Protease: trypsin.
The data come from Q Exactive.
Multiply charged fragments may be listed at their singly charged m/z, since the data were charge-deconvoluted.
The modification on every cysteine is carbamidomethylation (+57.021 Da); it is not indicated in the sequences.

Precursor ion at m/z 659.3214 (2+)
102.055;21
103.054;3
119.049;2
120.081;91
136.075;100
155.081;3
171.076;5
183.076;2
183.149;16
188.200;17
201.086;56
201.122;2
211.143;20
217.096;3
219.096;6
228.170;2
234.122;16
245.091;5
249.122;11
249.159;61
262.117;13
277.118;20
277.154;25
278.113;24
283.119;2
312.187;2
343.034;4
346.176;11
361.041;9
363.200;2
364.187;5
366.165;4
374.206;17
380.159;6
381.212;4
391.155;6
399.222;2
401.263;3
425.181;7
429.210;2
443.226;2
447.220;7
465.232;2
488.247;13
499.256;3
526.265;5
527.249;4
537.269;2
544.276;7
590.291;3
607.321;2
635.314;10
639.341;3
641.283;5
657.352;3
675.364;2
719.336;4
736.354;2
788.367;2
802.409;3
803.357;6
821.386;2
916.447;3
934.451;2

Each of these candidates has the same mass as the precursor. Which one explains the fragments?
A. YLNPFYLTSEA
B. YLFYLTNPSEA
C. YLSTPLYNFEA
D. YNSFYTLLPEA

Choice C (YLSTPLYNFEA).

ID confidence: 99%
Fragment ions: immonium E at 102.055, immonium F at 120.081, immonium Y at 136.075, int(PL-CO) at 183.149, y2-H2O at 201.086, int(LS) at 201.122, int(PL) at 211.143, y2 at 219.096, int(NF-CO) at 234.122, int(FE-CO) at 249.122, a2 at 249.159, int(NF) at 262.117, int(FE) at 277.118, b2 at 277.154, int(YN) at 278.113, int(TPL) at 312.187, b3-H2O at 346.176, b3 at 364.187, y3 at 366.165, int(PLY) at 374.206, int(LSTP) at 399.222, int(YNF) at 425.181, b4-H2O at 447.220, b4 at 465.232, int(PLYN) at 488.247, b5-H2O at 544.276, int(PLYNF) at 635.314, b6-H2O at 657.352, b6 at 675.364